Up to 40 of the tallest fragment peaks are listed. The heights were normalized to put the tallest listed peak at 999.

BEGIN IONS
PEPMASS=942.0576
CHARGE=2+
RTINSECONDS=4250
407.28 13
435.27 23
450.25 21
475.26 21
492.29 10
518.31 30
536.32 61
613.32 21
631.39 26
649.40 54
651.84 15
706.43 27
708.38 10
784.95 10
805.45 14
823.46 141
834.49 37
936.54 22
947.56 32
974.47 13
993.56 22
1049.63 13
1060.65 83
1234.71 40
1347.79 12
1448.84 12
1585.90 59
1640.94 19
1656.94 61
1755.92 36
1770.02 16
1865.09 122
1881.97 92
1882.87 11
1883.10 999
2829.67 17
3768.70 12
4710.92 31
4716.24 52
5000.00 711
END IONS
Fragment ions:
450.25,y(4)
613.32,y(5)
823.46,y(7)
936.54,y(8)
1049.63,y(9)
1234.71,y(11)
1347.79,y(12)
1448.84,y(13)
1585.90,y(14)
1656.94,y(15)
1770.02,y(16)
435.27,b(4)
536.32,b(5)
649.40,b(6)
706.43,b(7)
834.49,b(8)
947.56,b(9)
1060.65,b(10)
805.45,y(7)-H2O
518.31,b(5)-H2O
631.39,b(6)-H2O
407.28,a(4)
1883.10,prec
Proposed sequence: ILAHTIGQLIPLYTTTK, almost certain, 99%
Modifications: none; Theoretical neutral mass: 1882.0928 Da; Mass error: +4.2 ppm; Cleavages seen: 12 of 16

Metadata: The sample was prepared from Adineta vaga. The sample: material: whole animal soluble protein extract. The digestion used trypsin. The spectra were recorded on timsTOF Pro.